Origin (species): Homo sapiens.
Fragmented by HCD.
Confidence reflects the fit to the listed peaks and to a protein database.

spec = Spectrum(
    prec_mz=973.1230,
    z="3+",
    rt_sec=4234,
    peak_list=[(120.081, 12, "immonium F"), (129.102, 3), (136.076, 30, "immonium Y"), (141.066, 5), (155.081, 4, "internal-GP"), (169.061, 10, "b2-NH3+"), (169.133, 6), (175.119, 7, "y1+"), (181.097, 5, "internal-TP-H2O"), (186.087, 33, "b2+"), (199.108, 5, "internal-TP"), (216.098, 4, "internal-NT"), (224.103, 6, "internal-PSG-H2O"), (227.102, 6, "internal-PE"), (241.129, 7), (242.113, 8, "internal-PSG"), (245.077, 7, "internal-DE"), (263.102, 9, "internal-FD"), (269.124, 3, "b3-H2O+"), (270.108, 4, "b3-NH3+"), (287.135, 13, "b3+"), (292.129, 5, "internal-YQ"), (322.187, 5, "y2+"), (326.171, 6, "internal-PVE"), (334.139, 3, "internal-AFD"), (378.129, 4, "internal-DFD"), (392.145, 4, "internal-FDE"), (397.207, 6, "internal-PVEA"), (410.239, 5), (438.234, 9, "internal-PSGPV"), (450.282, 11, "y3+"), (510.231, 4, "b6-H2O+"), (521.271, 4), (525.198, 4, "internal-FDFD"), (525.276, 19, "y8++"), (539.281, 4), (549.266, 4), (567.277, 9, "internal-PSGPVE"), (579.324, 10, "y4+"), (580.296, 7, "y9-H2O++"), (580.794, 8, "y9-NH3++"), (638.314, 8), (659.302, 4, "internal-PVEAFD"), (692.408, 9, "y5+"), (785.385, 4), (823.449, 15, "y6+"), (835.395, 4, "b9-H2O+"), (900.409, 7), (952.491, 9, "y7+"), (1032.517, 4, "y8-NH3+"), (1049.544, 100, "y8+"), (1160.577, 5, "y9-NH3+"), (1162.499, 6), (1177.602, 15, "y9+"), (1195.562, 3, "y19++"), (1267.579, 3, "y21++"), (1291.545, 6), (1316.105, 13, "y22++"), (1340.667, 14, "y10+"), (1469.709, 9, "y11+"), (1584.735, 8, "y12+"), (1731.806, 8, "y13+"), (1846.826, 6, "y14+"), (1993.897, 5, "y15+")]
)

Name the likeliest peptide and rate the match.
ANTPSGPVEAFDFDEYQPEMLEKFR
Confidence in the match: 0.99